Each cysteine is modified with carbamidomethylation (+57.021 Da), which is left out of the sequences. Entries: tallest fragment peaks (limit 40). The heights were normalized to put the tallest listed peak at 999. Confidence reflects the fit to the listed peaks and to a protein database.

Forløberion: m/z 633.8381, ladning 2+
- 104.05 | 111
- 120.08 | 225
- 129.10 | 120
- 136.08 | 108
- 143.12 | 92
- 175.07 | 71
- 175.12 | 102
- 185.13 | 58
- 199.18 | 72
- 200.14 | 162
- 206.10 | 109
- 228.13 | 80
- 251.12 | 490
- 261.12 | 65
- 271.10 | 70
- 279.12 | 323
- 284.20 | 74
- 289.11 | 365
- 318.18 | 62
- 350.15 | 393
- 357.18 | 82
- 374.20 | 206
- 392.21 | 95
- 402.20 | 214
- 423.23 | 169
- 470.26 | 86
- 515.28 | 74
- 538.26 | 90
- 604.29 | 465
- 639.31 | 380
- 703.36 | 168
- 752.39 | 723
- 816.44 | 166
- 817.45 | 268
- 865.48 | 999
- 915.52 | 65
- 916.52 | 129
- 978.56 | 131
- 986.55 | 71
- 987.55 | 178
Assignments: y1 +R 175.12, y3 +TF 423.23, y4 +D 538.26, y5 +T 639.31, y6 +L 752.39, y7 +L 865.48, y8 +I 978.56, b2 +SS 175.07, b3 +N 289.11, b4 +I 402.20, b5 +L 515.28, b3-H2O 271.10, a3 261.12, a4 374.20, internal NI-CO 200.14, internal NI 228.13, imm. F 120.08
Interpretation: SSNILLTDTFR (almost certain, 99%)
Elemental formula: C55H91N15O19
Mass error: +0.1 ppm
Bonds covered: 8 of 10
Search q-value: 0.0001

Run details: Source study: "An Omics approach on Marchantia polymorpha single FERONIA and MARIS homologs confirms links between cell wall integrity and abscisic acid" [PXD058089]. Sample origin: Marchantia polymorpha. The sample: run type: fraction series; material: thallus with rhizoids; pooled conditions: Tak-1, Tak-2, Mpfer-1, Mpmri-1; extract: strong cation exchange fractionation; fraction: SCX fraction 7. Proteolysis was carried out with trypsin. Instrument = Q Exactive Plus; fragmentation = HCD.